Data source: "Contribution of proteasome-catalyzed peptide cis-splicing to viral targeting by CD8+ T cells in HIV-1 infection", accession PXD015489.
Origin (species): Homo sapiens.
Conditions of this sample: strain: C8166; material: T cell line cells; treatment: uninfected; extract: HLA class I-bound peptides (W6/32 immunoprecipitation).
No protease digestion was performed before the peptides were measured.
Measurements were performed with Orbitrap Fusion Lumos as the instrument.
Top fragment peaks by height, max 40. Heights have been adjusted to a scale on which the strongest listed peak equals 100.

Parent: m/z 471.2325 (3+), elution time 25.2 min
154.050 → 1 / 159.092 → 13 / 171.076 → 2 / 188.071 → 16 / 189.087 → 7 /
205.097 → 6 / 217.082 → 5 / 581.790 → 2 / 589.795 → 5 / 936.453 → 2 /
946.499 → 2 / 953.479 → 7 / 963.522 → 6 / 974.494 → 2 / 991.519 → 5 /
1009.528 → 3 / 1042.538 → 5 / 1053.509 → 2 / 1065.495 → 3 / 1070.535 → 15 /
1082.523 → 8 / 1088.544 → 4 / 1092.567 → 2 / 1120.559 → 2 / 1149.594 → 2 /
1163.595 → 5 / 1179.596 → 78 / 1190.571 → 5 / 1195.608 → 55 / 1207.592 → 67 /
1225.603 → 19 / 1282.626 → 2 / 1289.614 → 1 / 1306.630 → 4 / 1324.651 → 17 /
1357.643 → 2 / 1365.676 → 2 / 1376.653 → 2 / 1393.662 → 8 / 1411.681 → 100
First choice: SELENRRGQHW
Conf.: very strong
Formula: C59H90N22O19; Theoretical neutral mass: 1410.6753 Da; Precursor mass error: +0.3 ppm; Bond coverage: 6 of 10; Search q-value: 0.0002; Protein match: Adenylate kinase 4, mitochondrial (AK4, P27144); Species: Homo sapiens; Neutral mass: 1410.676 Da; Residues the ladder does not order: N5-Q9
Fragment assignments: {"159.092": "Imm-W", "189.087": "a2", "205.097": "y1", "217.082": "b2", "589.795": "y9-NH3^2+", "936.453": "y7-NH3", "953.479": "y7", "1042.538": "a9", "1053.509": "b9-NH3", "1065.495": "y8-NH3", "1070.535": "b9", "1082.523": "y8", "1179.596": "a10", "1190.571": "b10-NH3", "1195.608": "y9", "1207.592": "b10", "1306.630": "y10-H2O", "1324.651": "y10", "1411.681": "precursor"}